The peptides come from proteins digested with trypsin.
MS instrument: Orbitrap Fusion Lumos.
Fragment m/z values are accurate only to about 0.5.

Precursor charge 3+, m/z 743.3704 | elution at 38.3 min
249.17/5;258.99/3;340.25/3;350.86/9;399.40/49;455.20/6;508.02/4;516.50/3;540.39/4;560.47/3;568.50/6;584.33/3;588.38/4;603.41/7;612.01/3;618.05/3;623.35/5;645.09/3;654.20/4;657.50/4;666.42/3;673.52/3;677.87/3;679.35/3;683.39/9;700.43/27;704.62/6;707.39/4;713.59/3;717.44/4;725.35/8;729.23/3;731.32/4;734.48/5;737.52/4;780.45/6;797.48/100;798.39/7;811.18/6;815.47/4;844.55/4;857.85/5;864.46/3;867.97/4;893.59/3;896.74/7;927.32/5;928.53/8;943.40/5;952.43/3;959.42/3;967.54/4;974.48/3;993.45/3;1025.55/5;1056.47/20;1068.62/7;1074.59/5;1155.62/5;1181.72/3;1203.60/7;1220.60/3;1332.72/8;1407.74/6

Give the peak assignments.
y4 (516.50); y5 (603.41); y6 (700.43); y6 2+ (350.86); y7 (797.48); y7 2+ (399.40); y9 (1025.55); b6 (731.32); b7 (844.55); b9 (1074.59); b10 (1203.60); b11 (1332.72); y6-NH3 (683.39); y7-NH3 (780.45); b9-H2O (1056.47); b12-H2O 2+ (707.39); a2 (249.17); a5 (588.38); y7 isotope (798.39)

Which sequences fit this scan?
YLPEIDLDDEEVPPSLIDR (very strong)

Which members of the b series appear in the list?
b6, b7, b9, b10 and b11.

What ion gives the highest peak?
m/z 797.48 corresponds to y7, i.e. the last 7 residues (PPSLIDR), charge 1+.

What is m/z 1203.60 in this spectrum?
The ion at m/z 1203.60 is b10, corresponding to the first 10 residues (YLPEIDLDDE), charge 1+.